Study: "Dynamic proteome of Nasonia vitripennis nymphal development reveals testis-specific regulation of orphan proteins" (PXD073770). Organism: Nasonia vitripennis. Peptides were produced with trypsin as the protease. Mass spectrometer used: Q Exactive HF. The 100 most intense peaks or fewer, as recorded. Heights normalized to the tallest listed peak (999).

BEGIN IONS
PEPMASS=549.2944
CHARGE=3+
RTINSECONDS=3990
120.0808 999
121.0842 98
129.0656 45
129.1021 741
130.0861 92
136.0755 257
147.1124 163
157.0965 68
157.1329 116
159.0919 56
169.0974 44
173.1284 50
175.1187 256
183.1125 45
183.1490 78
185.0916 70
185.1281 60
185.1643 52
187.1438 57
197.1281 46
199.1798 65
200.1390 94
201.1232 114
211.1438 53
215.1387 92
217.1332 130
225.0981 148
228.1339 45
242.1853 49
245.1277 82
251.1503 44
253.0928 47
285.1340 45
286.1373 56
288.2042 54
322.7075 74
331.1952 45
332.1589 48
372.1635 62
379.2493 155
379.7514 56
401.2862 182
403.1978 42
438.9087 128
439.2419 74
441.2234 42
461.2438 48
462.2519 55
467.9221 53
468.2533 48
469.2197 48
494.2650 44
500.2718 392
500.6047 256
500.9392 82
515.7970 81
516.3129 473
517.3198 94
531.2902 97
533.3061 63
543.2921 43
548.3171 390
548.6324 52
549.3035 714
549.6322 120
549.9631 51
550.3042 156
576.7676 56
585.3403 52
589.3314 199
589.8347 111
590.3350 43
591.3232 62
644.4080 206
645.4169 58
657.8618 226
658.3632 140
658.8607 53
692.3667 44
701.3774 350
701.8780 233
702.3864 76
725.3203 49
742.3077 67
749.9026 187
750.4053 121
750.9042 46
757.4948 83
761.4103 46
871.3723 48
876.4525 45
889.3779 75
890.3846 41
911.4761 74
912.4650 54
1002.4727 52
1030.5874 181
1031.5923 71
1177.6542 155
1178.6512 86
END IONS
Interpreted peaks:
- y1, 175.1187
- y2, 288.2042
- y3, 401.2862
- y4, 516.3129
- y5, 644.4080
- y5(2+), 322.7075
- y6, 757.4948
- y6(2+), 379.2493
- y9, 1030.5874
- y9(2+), 515.7970
- y10, 1177.6542
- y10(2+), 589.3314
- y11(2+), 657.8618
- y11(3+), 438.9087
- y12(2+), 701.3774
- y12(3+), 467.9221
- y13(2+), 749.9026
- y13(3+), 500.2718
- b2, 245.1277
- b3, 332.1589
- b4, 469.2197
- b8, 889.3779
- b9, 1002.4727
- y12-18(2+), 692.3667
- b8-18, 871.3723
- a2, 217.1332
- a4, 441.2234
- precursor-18(3+), 543.2921
- internal PS-28, 157.0965
- internal PS, 185.0916
- internal SH, 225.0981
- internal LK, 242.1853
- internal HF, 285.1340
- internal SHF, 372.1635
- F immonium, 120.0808
- F immonium isotope, 121.0842
- y6(2+) isotope, 379.7514
- y11(3+) isotope, 439.2419
- y12(3+) isotope, 468.2533
- y13(3+) isotope, 500.6047
- y13(3+) 2nd isotope, 500.9392
- y4 isotope, 517.3198
- y10(2+) isotope, 589.8347
- y10(2+) 2nd isotope, 590.3350
- y5 isotope, 645.4169
- y11(2+) isotope, 658.3632
- y11(2+) 2nd isotope, 658.8607
- y12(2+) isotope, 701.8780
- y13(2+) isotope, 750.4053
- y13(2+) 2nd isotope, 750.9042
- b8 isotope, 890.3846
- y9 isotope, 1031.5923
- y10 isotope, 1178.6512
Shortlist:
1. FPSHFGSELKDLLR 99%
Mods: none; Formula: C76H116N20O21; Calculated monoisotopic mass: 1644.8624 Da; Precursor error: -0.6 ppm; Share of listed intensity explained: 59%; Cleavages seen: 11 of 13; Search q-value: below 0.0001; Order not shown by the fragments: G6-E8